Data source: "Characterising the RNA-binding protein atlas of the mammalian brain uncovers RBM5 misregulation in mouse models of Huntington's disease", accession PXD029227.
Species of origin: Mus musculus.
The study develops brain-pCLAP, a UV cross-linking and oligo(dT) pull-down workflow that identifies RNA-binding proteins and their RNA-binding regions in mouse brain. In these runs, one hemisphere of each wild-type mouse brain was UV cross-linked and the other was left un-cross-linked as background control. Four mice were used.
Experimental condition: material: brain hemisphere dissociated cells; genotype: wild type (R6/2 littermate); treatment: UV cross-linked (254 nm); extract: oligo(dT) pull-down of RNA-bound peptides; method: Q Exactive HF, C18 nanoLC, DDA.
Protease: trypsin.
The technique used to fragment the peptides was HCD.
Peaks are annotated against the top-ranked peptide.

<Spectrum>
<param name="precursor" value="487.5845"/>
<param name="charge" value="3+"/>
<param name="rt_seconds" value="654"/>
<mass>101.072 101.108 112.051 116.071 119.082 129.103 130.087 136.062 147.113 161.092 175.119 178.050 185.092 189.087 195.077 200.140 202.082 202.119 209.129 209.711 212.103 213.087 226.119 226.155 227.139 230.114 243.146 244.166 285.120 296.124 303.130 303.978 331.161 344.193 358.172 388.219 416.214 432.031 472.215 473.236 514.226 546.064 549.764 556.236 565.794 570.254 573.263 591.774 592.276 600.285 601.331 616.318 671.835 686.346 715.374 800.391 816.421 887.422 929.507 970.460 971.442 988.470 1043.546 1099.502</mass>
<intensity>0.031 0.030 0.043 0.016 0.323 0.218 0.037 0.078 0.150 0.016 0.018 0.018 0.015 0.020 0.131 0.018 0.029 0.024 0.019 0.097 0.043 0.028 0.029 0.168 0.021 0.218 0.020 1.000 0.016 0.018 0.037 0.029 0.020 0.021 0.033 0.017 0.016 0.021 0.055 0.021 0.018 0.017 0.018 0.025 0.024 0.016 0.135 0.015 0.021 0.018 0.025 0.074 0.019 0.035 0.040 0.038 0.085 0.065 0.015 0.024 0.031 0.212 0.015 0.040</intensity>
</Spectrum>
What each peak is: 147.113 is y1 +K | 244.166 is y2 +P | 473.236 is y4 +ND | 601.331 is y5 +K | 715.374 is y6 +N | 816.421 is y7 +T | 929.507 is y8 +I | 1043.546 is y9 +N | 565.794 is y10²⁺ +S | 616.318 is y11²⁺ +T | 230.114 is b2 +TQ | 331.161 is b3 +T | 129.103 is y1-H2O | 130.087 is y1-NH3 | 226.155 is y2-H2O | 227.139 is y2-NH3 | 671.835 is y12-NH3²⁺ | 212.103 is b2-H2O | 213.087 is b2-NH3 | 514.226 is b5-H2O | 600.285 is b11-H2O²⁺ | 202.119 is a2 | 161.092 is internal TS-CO | 189.087 is internal TS | 202.082 is internal SN | 243.146 is internal NK | 285.120 is internal TSN-H2O | 303.130 is internal TSN | 344.193 is internal TNK | 358.172 is internal KND | 416.214 is internal TSNI | 472.215 is internal NKND | 101.072 is Q immonium | 101.108 is K immonium
First choice: TQTSNITNKNDPK (99%)
Modified residues: none | Precursor error: +3.4 ppm | Bond coverage: 10 of 12 | Protein: RNA-binding Raly-like protein (Ralyl, Q8BTF8) | Residues: 5-17 | Species: Mus musculus | Order taken from the database: T1-Q2, N10-D11